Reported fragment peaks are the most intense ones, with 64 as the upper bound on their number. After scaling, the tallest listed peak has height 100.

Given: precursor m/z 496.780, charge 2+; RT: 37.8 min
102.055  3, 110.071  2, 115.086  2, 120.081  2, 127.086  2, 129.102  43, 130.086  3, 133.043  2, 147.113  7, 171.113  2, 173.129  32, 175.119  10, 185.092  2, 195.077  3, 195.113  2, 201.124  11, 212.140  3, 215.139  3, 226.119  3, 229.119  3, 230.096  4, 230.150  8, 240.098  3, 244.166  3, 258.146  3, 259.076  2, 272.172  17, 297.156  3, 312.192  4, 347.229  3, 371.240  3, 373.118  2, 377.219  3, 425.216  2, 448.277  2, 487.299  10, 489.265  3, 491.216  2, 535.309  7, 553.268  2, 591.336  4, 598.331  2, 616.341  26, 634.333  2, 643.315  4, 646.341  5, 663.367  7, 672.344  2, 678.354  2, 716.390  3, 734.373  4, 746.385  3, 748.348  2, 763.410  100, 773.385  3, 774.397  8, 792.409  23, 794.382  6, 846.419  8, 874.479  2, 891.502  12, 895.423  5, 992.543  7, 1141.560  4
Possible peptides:
  TKFEQALR [confident, 99%]
Elemental formula: C44H73N13O13; Theoretical neutral mass: 991.5451 Da; Bonds covered: 5 of 7; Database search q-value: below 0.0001; Observed mass: 991.545 Da
What each peak is: 763.410 y6, 616.341 y5, 891.502 y7, 175.119 y1, 487.299 y4, 230.150 b2, 212.140 b2-H2O, 377.219 b3, 746.385 y6-NH3, 102.055 imm(E), 120.081 imm(F), 598.331 y5-H2O, 874.479 y7-NH3
Further peaks fit a co-eluting peptide: SLEQSTSIK (2+), giving 147.113 y1, 201.124 b2, 347.229 y3, 448.277 y4, 535.309 y5, 663.367 y6, 792.409 y7, 846.419 b8

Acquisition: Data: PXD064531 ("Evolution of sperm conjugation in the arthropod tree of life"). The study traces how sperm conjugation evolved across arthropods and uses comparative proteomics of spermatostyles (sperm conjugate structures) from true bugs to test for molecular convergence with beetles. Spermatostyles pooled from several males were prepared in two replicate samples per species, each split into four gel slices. Sample conditions: organism: Cuerna striata; material: spermatostyles (pooled from several males); extract: SDS-PAGE gel slice, in-gel tryptic digest; fraction: gel slice 2. Protein digestion was performed with trypsin. MS used: Orbitrap Fusion Lumos.